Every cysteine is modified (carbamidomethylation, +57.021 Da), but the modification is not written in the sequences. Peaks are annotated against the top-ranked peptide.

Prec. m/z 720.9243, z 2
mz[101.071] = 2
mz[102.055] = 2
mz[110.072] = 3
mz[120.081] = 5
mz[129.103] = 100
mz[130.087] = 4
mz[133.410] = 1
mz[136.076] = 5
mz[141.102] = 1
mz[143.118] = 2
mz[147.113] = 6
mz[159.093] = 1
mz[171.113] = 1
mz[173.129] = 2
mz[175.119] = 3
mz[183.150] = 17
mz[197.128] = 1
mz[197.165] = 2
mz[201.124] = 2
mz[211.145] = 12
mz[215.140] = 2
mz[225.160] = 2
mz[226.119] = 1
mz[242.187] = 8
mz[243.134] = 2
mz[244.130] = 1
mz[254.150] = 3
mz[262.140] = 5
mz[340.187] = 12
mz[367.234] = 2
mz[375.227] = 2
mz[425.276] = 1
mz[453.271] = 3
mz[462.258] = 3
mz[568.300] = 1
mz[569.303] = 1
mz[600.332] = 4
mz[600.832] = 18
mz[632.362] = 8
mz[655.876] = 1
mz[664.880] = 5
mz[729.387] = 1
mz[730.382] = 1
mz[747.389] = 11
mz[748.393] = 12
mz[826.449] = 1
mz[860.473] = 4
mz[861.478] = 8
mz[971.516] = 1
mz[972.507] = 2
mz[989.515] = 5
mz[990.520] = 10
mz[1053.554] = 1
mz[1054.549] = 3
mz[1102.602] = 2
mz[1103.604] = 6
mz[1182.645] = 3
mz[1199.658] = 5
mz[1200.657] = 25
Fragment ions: 147.113 -> y1+; 262.140 -> y2+; 375.227 -> y3+; 462.258 -> y4+; 632.362 -> y6+; 747.389 -> y7+; 860.473 -> y8+; 989.515 -> y9+; 1102.602 -> y10+; 1199.658 -> y11+; 600.332 -> y11++; 242.187 -> b2+; 129.103 -> y1-H2O+; 130.087 -> y1-NH3+; 244.130 -> y2-H2O+; 729.387 -> y7-H2O+; 971.516 -> y9-H2O+; 225.160 -> b2-NH3+; 340.187 -> int PLE; 453.271 -> int PLEI; 568.300 -> int PLEID; 102.055 -> Imm-E
What it could be:
#1 IKPLEIDGLSLDK	99%
Mods: none; Chemical formula: C65H113N15O21; Calculated mass: 1439.8235 Da; Precursor error: +7.3 ppm; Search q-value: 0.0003; Measured neutral mass: 1439.834 Da; Order not shown by the fragments: I1-K2, G8-L9

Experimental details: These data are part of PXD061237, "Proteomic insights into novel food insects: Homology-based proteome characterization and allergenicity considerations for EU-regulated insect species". Sample conditions: material: dried whole insect powder. The protease used was trypsin. What were the spectra measured on? Q Exactive HF.